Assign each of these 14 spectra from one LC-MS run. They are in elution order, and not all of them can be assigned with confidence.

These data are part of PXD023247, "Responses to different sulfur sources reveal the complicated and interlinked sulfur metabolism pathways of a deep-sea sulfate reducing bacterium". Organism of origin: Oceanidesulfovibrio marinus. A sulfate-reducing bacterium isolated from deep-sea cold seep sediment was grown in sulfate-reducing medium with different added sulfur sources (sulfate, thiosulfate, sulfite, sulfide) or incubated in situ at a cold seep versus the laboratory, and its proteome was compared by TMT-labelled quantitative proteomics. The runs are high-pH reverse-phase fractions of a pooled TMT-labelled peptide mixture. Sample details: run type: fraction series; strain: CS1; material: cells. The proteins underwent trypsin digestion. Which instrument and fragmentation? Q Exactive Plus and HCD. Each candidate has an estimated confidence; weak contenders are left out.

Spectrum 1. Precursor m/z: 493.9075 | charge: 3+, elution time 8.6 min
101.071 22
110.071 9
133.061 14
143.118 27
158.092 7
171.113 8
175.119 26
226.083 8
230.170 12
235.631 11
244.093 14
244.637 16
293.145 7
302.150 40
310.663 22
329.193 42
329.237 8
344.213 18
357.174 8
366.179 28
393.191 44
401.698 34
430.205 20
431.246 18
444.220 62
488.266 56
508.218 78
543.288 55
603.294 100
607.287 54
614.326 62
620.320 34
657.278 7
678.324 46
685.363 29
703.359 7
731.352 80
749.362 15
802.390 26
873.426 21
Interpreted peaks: 101.071 is imm(Q) | 143.118 is internal AV-CO | 158.092 is y(1)-NH3+ | 171.113 is internal AV | 175.119 is y(1)+ | 230.170 is tag ion | 244.093 is internal DQ | 329.193 is y(3)-CH4SO+ | 344.213 is b(1)+ | 357.174 is internal AAVD | 366.179 is y(7)-H2O++ | 393.191 is y(3)+ | 430.205 is y(8)-H2O++ | 431.246 is b(2)+ | 444.220 is y(4)-CH4SO+ | 488.266 is b(3)+ | 508.218 is y(4)+ | 543.288 is y(5)-CH4SO+ | 603.294 is b(4)+ | 607.287 is y(5)+ | 614.326 is y(6)-CH4SO+ | 678.324 is y(6)+ | 685.363 is y(7)-CH4SO+ | 703.359 is a(5)+ | 731.352 is b(5)+ | 749.362 is y(7)+ | 802.390 is b(6)+ | 873.426 is b(7)+
Putative IDs:
#1 [TMT6plex]-NSGDQAAVDAM[Oxidation]R (confidence 99%)

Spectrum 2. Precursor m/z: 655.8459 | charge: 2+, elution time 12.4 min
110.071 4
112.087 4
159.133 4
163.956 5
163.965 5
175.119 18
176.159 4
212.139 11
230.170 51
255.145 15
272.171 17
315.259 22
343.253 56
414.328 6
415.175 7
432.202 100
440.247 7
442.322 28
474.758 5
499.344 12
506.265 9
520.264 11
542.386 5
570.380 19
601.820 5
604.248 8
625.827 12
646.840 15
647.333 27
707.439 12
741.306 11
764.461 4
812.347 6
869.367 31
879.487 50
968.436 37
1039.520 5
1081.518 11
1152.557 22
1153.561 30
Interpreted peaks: 110.071 is imm(H) | 112.087 is imm(R-NH3) | 175.119 is y(1)+ | 230.170 is tag ion | 255.145 is y(2)-NH3+ | 272.171 is y(2)+ | 315.259 is a(1)+ | 343.253 is b(1)+ | 414.328 is a(2)+ | 415.175 is y(3)-NH3+ | 432.202 is y(3)+ | 440.247 is b(7)++ | 442.322 is b(2)+ | 499.344 is b(3)+ | 520.264 is b(8)++ | 542.386 is a(4)+ | 570.380 is b(4)+ | 604.248 is y(5)+ | 646.840 is parent-H2O++ | 647.333 is parent-NH3++ | 707.439 is b(5)+ | 741.306 is y(6)+ | 764.461 is b(6)+ | 812.347 is y(7)+ | 869.367 is y(8)+ | 879.487 is b(7)+ | 968.436 is y(9)+ | 1039.520 is b(8)+
Putative IDs:
#1 [TMT6plex]-LVGAHGDC[Carbamidomethyl]PR (confidence 99%)

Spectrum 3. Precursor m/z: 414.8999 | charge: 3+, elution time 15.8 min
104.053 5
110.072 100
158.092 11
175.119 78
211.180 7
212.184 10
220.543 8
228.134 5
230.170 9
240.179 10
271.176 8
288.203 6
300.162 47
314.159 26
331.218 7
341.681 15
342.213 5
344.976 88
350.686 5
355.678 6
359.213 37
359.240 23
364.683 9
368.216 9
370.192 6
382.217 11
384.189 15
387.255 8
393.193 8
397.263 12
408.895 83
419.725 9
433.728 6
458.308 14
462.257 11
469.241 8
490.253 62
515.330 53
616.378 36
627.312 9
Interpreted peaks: 104.053 is imm(M) | 110.072 is imm(H) | 158.092 is y(1)-NH3+ | 175.119 is y(1)+ | 228.134 is internal GVA | 230.170 is tag ion | 271.176 is y(2)-NH3+ | 288.203 is y(2)+ | 314.159 is b(3)++ | 331.218 is a(1)+ | 342.213 is y(3)-NH3+ | 355.678 is b(4)-H2O++ | 359.213 is b(1)+ | 359.240 is y(3)+ | 364.683 is b(4)++ | 368.216 is y(7)-H2O++ | 384.189 is b(5)-H2O++ | 393.193 is b(5)++ | 408.895 is parent-H2O+++ | 433.728 is b(6)-H2O++ | 458.308 is y(4)+ | 462.257 is a(2)+ | 469.241 is b(7)-H2O++ | 490.253 is b(2)+ | 515.330 is y(5)+ | 616.378 is y(6)+ | 627.312 is b(3)+
Putative IDs:
#1 [TMT6plex]-EMHTGVAIR (confidence 99%)

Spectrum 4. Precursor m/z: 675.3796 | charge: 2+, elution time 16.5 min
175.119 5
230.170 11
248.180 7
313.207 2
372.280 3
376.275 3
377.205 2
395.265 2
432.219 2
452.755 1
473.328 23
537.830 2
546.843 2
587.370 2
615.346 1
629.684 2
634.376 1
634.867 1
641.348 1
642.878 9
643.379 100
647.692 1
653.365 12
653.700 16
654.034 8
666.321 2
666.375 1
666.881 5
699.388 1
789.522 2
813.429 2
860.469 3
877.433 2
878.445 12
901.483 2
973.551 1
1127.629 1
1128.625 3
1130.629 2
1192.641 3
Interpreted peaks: 230.170 is tag ion | 376.275 is y(1)+ | 377.205 is b(1)+ | 473.328 is y(2)+ | 587.370 is y(3)+ | 643.379 is parent-CH4SO++ | 666.375 is parent-H2O++ | 699.388 is y(4)-NH3+ | 813.429 is b(6)-CH4SO+ | 860.469 is y(6)+ | 877.433 is b(6)+ | 973.551 is y(7)+
Putative IDs:
#1 [TMT6plex]-M[Oxidation]ISGENPK[TMT6plex] (confidence 99%)

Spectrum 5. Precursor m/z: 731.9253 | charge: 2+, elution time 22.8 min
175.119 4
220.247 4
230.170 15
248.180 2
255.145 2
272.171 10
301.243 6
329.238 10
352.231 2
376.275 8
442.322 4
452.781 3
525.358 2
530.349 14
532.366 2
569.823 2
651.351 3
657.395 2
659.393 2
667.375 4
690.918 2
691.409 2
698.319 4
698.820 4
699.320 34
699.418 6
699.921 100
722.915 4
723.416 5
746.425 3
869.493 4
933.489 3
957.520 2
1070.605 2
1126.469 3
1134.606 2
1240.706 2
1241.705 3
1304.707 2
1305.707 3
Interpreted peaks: 230.170 is tag ion | 301.243 is a(1)+ | 329.238 is b(1)+ | 376.275 is y(1)+ | 452.781 is y(6)++ | 722.915 is parent-H2O++ | 723.416 is parent-NH3++ | 1134.606 is y(8)+
Putative IDs:
#1 [TMT6plex]-VDDGRFPAK[TMT6plex] (confidence 90%)

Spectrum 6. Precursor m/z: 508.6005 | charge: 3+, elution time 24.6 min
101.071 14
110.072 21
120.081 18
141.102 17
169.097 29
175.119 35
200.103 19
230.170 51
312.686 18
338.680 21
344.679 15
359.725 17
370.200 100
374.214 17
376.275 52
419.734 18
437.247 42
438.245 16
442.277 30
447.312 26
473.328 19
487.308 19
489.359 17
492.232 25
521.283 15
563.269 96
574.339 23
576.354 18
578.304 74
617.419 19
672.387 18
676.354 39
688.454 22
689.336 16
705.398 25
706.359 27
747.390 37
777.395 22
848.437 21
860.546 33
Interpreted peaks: 101.071 is imm(Q) | 120.081 is imm(F) | 175.119 is y(1)+ | 230.170 is tag ion | 374.214 is y(3)+ | 492.232 is b(2)+ | 521.283 is y(4)+ | 563.269 is b(3)+ | 578.304 is y(5)+ | 676.354 is b(4)+ | 689.336 is y(6)-NH3+ | 706.359 is y(6)+ | 747.390 is b(5)+ | 777.395 is y(7)+ | 848.437 is y(8)+
Putative IDs:
#1 [TMT6plex]-DM[Oxidation]ALAAQGFAQR (confidence 99%)

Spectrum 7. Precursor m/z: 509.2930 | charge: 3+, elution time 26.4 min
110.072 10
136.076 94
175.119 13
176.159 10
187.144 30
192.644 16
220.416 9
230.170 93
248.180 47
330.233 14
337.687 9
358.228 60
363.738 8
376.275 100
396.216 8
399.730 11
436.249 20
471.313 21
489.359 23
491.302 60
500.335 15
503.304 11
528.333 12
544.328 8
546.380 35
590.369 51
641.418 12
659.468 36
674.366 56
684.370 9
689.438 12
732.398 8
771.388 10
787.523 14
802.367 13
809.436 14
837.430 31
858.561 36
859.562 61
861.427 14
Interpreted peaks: 136.076 is imm(Y) | 230.170 is tag ion | 376.275 is y(1)+ | 491.302 is y(2)+ | 503.304 is b(3)+ | 590.369 is y(3)+ | 674.366 is b(5)+ | 689.438 is y(4)+ | 809.436 is a(6)+ | 837.430 is b(6)+
Putative IDs:
#1 [TMT6plex]-SSVNGYVVDK[TMT6plex] (confidence 99%)

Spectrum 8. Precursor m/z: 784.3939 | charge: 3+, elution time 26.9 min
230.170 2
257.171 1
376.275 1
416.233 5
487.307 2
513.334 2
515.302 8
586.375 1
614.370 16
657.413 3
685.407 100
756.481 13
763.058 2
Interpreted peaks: 230.170 is tag ion | 257.171 is y(2)++ | 376.275 is y(1)+ | 513.334 is y(2)+ | 763.058 is parent-CH4SO+++
Putative IDs:
#1 [TMT6plex]-QYQVEM[Oxidation]AEDADEALHK[TMT6plex] (confidence 60%)

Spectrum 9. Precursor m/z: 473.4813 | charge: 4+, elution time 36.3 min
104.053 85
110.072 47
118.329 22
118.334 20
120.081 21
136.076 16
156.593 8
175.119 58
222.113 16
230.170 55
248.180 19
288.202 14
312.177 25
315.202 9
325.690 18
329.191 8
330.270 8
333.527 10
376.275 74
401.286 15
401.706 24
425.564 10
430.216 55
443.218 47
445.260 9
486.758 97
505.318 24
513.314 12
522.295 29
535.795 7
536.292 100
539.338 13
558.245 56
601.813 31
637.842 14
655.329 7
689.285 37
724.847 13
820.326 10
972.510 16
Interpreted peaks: 104.053 is imm(M) | 110.072 is imm(H) | 156.593 is y(2)++ | 175.119 is y(1)+ | 222.113 is y(3)++ | 230.170 is tag ion | 312.177 is y(2)+ | 401.706 is b(4)++ | 430.216 is b(5)++ | 443.218 is y(3)+ | 486.758 is b(6)++ | 536.292 is b(7)++ | 558.245 is y(4)+ | 601.813 is b(8)++ | 689.285 is y(5)+ | 724.847 is b(10)++ | 820.326 is y(6)+ | 972.510 is b(6)+
Putative IDs:
#1 [TMT6plex]-RDWDGIVMMDMHR (confidence 99%)

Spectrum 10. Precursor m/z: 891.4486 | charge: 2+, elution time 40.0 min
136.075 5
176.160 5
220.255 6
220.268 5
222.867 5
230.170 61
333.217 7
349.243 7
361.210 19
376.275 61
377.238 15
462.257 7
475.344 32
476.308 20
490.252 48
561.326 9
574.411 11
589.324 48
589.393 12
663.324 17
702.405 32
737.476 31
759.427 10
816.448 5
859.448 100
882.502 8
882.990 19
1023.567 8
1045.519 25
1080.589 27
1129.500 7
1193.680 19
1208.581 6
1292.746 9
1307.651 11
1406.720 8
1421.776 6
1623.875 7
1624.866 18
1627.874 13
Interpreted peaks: 230.170 is tag ion | 349.243 is a(1)+ | 377.238 is b(1)+ | 476.308 is b(2)+ | 589.393 is b(3)+ | 663.324 is y(6)+ | 859.448 is parent-CH4SO++ | 1129.500 is y(12)-CH4SO+
Putative IDs:
#1 [TMT6plex]-FVIGGPM[Oxidation]GDC[Carbamidomethyl]GLTGR (confidence 90%)

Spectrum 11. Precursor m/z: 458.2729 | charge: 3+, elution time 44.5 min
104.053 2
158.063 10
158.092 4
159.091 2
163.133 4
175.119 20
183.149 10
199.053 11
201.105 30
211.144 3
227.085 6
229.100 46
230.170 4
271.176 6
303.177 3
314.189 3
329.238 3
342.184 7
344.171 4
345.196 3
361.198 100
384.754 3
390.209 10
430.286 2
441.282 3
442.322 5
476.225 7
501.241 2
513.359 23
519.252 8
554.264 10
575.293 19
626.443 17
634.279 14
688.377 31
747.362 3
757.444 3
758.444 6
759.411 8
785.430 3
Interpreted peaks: 158.092 is y(1)-NH3+ | 175.119 is y(1)+ | 230.170 is tag ion | 303.177 is y(3)+ | 329.238 is b(1)+ | 390.209 is y(4)+ | 442.322 is b(2)+ | 501.241 is y(5)-H2O+ | 513.359 is b(3)+ | 519.252 is y(5)+ | 626.443 is b(4)+ | 634.279 is y(6)+ | 747.362 is y(7)+
Putative IDs:
#1 [TMT6plex]-VIALLDESGAR (confidence 99%)

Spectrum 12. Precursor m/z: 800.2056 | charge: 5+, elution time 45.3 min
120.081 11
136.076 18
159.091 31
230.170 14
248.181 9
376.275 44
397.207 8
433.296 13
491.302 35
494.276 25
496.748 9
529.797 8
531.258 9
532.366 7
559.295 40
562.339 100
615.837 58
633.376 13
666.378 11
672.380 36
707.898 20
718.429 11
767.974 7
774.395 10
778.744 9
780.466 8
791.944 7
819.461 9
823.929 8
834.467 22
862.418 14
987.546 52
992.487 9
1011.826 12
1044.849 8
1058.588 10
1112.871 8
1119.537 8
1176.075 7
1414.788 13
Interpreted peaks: 120.081 is imm(F) | 159.091 is imm(W) | 230.170 is tag ion | 376.275 is y(1)+ | 491.302 is y(2)+ | 562.339 is y(3)+ | 718.429 is y(5)+ | 774.395 is y(13)++ | 823.929 is y(14)++ | 862.418 is b(6)+ | 1011.826 is b(24)+++ | 1044.849 is b(25)+++ | 1112.871 is b(27)+++ | 1119.537 is b(16)++ | 1176.075 is b(17)++
Putative IDs:
#1 [TMT6plex]-ALEM[Oxidation]DGWTDDEDK[TMT6plex]GTVLVGFGHNAVM[Oxidation]GVADK[TMT6plex] (confidence 90%)
Probably co-isolated: [TMT6plex]-LHADPAPGELLAPAWAGEK[TMT6plex] (3+), giving 633.376 is y(4)+ | 666.378 is b(4)+ | 819.461 is y(5)+ | 834.467 is b(6)+ | 987.546 is y(7)+ | 1058.588 is y(8)+ | 1414.788 is b(12)+

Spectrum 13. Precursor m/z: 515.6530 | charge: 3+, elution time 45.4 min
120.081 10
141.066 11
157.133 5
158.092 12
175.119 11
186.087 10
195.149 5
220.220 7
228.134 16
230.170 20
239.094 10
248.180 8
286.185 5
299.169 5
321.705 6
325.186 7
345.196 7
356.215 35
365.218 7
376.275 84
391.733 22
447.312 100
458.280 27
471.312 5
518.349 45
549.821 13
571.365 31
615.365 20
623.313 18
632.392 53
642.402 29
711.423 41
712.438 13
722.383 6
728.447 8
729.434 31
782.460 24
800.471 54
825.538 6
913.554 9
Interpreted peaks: 158.092 is internal NA-CO | 186.087 is internal NA | 228.134 is internal LN | 230.170 is tag ion | 299.169 is internal ALN | 345.196 is b(1)+ | 376.275 is y(1)+ | 447.312 is y(2)+ | 458.280 is b(2)+ | 518.349 is y(3)+ | 571.365 is b(3)+ | 615.365 is y(4)-NH3+ | 632.392 is y(4)+ | 642.402 is b(4)+ | 711.423 is b(5)-H2O+ | 728.447 is y(5)-NH3+ | 729.434 is b(5)+ | 782.460 is b(6)-H2O+ | 800.471 is b(6)+ | 913.554 is b(7)+
Putative IDs:
#1 [TMT6plex]-DIIASALNAAK[TMT6plex] (confidence 99%)

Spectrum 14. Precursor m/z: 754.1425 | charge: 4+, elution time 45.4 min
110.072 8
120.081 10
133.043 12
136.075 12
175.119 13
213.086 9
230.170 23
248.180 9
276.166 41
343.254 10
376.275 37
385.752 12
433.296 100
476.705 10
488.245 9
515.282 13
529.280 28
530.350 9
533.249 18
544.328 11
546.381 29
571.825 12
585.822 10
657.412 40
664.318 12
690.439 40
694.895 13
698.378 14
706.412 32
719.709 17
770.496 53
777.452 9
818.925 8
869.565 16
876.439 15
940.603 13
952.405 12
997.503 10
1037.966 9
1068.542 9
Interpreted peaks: 133.043 is imm(C(cam)) | 230.170 is tag ion | 376.275 is y(1)+ | 433.296 is y(2)+ | 546.381 is y(3)+ | 664.318 is b(4)+ | 706.412 is y(4)+ | 777.452 is y(5)+ | 818.925 is b(10)++ | 876.439 is b(11)++ | 952.405 is b(6)+ | 997.503 is b(13)++ | 1068.542 is b(15)++
Putative IDs:
#1 [TMT6plex]-GM[Oxidation]TEC[Carbamidomethyl]QLVDK[TMT6plex]DIEAATAC[Carbamidomethyl]LGK[TMT6plex] (confidence 90%)